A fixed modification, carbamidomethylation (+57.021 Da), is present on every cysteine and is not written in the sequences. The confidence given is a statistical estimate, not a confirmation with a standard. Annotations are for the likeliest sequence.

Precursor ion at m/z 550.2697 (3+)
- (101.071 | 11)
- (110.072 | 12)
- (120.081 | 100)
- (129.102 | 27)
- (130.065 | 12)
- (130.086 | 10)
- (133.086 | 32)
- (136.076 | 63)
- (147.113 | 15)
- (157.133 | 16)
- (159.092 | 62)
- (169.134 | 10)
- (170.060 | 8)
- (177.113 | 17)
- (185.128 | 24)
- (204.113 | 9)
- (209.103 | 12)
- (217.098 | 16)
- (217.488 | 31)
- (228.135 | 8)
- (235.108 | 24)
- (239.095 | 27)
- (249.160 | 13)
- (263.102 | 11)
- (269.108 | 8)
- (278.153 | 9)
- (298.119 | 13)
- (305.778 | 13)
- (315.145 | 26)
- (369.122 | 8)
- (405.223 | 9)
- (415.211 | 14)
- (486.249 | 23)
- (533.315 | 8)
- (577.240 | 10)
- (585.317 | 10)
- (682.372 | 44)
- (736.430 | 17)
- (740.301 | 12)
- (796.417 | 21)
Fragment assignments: 147.113 (y1 +K), 278.153 (y2 +M), 415.211 (y3 +H), 486.249 (y4 +A), 585.317 (y5 +V), 682.372 (y6 +P), 796.417 (y7 +N), 263.102 (b2 +FD), 577.240 (b4 +WQ), 740.301 (b5 +Y), 129.102 (y1-H2O), 130.086 (y1-NH3), 235.108 (a2), 209.103 (int AH), 228.135 (int IN), 269.108 (int HM), 315.145 (int WQ), 405.223 (int PVAH), 101.071 (Q immonium), 110.072 (H immonium), 120.081 (F immonium), 136.076 (Y immonium), 159.092 (W immonium)
Peptide call: FDWQYINPVAHMK 0.99
Formula: C78H109N19O19S
Error: +0.3 ppm
Share of listed intensity explained: 66%
Bonds covered: 10 of 12
Precursor neutral mass: 1647.787 Da
Termini: one end was not made by the enzyme
Order not fixed by the main ion series: F1-D2, W3-Q4

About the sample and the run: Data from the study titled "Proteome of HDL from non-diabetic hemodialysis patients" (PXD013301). Derived from Homo sapiens. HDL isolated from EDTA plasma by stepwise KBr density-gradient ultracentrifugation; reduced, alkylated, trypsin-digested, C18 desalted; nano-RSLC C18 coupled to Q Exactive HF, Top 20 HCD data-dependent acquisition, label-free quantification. Sample conditions: material: HDL from plasma; clinical group: hemodialysis, non-diabetic. Digested with trypsin.